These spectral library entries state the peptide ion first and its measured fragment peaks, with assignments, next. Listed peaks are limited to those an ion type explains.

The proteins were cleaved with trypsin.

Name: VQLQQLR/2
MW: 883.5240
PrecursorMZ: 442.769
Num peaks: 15
158.0917 9 y1-NH3
175.1187 26 y1
211.1077 18 b2-NH3
228.1341 35 b2
271.1739 4 y2-NH3
288.2039 8 y2
370.2082 7 int. QLQ
399.2326 4 y3-NH3
416.2616 14 y3
526.3099 5 y4-H2O
527.2931 7 y4-NH3
544.3206 28 y4
657.4036 100 y5
768.4332 21 y6-NH3
785.4650 16 y6
Probability correct: 0.99

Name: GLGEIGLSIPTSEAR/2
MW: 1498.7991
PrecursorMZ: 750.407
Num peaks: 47
143.1180 25 a2
158.0920 2 y1-NH3
159.0764 4 int. GE-CO
171.1128 25 b2
173.1287 2 int. LS-CO
175.1191 18 y1
183.1128 3 int. LS-H2O
187.0713 37 int. GE
201.1241 4 int. LS
215.1393 3 int. EI-CO
228.1342 28 b3
240.1344 3 int. GLS-H2O
243.1341 4 int. EI
246.1559 19 y2
258.1445 3 int. GLS
282.1447 4 int. LGE-H2O
284.1967 2 int. IGL
300.1555 16 int. LGE
329.1823 17 a4
339.1661 7 b4-H2O
357.1768 33 b4
371.2296 2 int. IGLS
375.1985 2 y3
415.1834 3 int. PTSE
442.2663 10 a5
452.2505 5 b5-H2O
462.2284 3 y4
470.2614 4 b5
486.2183 2 int. PTSEA
499.2879 5 a6
509.2758 5 b6-H2O
527.2805 4 b6
563.2761 3 y5
622.3605 3 b7-H2O
642.3211 3 y6-H2O
643.3060 10 y6-NH3
660.3306 82 y6
709.3823 3 b8-H2O
773.4141 20 y7
842.4435 2 y8-H2O
860.4465 64 y8
973.5309 21 y9
1012.5429 4 y10-H2O
1013.5332 3 y10-NH3
1030.5518 100 y10
1143.6373 30 y11
1329.6959 6 y13
Probability correct: 0.99

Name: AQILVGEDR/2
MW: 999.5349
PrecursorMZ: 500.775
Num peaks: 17
157.1087 4 y1-H2O
158.0925 14 y1-NH3
172.1080 7 a2
175.1189 72 y1
183.0761 33 b2-NH3
200.1032 100 b2
273.1191 6 y2-NH3
290.1461 13 y2
296.1607 4 b3-NH3
313.1872 24 b3
459.1841 6 y4-NH3
476.2113 30 y4
558.2500 5 y5-NH3
575.2806 41 y5
688.3617 47 y6
694.3782 7 b7-NH3
801.4461 52 y7
Probability correct: 0.99

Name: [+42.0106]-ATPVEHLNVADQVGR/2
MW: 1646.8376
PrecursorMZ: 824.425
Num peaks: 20
169.1331 49 int. PV-CO
175.1187 42 y1
197.1280 37 int. PV
232.1402 38 y2
267.1099 19 int. EH
294.1446 47 b3-H2O
312.1543 28 b3
326.1729 54 int. PVE
331.2067 17 y3
459.2679 84 y4
554.7973 39 y10 2+
645.3324 40 y6
677.3243 41 b6
717.3790 100 y13 2+
744.3992 31 y7
858.4449 90 y8
971.5323 99 y9
1108.5836 75 y10
1433.7433 48 y13
1455.7197 23 b14-H2O
Probability correct: 0.99

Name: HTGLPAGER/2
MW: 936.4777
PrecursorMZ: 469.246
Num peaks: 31
141.1021 3 int. PA-CO
157.1078 2 y1-H2O
158.0925 9 y1-NH3
159.0766 5 int. TG
169.0965 6 int. PA
175.1191 58 y1
187.0712 2 int. GE
211.1195 21 a2
221.1034 7 b2-H2O
226.1185 7 int. PAG
239.1138 56 b2
265.1401 6 y5 2+
278.1244 5 b3-H2O
296.1354 9 b3
344.1562 7 y3-NH3
355.1613 12 int. PAGE
361.1847 6 y3
381.2239 10 a4
391.2100 8 b4-H2O
409.2189 9 b4
415.1945 3 y4-NH3
432.2227 4 y4
460.2407 57 parent-H2O 2+
511.2653 3 y5-H2O
512.2490 25 y5-NH3
529.2733 71 y5
616.3242 3 b7-H2O
642.3553 8 y6
699.3785 96 y7
782.4159 7 y8-H2O
800.4260 100 y8
Probability correct: 0.99